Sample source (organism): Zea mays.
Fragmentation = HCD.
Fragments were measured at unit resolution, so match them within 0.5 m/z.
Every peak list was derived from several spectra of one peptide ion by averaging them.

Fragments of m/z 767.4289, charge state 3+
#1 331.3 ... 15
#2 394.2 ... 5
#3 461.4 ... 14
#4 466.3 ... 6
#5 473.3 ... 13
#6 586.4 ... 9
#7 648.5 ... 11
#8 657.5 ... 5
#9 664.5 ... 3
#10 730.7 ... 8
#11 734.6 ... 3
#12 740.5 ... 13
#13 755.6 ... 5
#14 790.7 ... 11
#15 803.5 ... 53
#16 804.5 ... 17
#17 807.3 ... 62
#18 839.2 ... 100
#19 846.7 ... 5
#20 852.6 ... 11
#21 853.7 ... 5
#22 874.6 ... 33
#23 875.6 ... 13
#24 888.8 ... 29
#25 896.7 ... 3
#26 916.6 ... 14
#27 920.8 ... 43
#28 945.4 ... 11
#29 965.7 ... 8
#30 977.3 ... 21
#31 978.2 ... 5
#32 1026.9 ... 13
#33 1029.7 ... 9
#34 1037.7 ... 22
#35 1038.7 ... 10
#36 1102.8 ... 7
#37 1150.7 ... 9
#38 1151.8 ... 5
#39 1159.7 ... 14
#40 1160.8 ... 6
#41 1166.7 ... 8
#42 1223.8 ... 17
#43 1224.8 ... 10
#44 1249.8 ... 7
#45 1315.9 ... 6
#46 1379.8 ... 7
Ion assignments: 331.3 [y3+ +LAK], 803.5 [y7+], 916.6 [y8+ +I], 1029.7 [y9+ +L], 1166.7 [y10+ +H], 1223.8 [y11+ +G], 1379.8 [y13+ +GV], 790.7 [y15++ +SL], 839.2 [y16++ +P], 920.8 [y17++ +Y], 977.3 [y18++ +L], 1026.9 [y19++ +V], 461.4 [b4+], 740.5 [b14-H2O++], 804.5 [y7+ isotope], 1224.8 [y11+ isotope]
Peptide: TFVLYPSLGVGHLIPM(ox)VELAK - 0.99
Formula: C109H174N24O28S | Monoisotopic mass: 2299.2650 Da | Intensity explained: 52% | Stretches of unproven order: T1-F2, S7-L8, G9-V10, P15-E18, L19-K21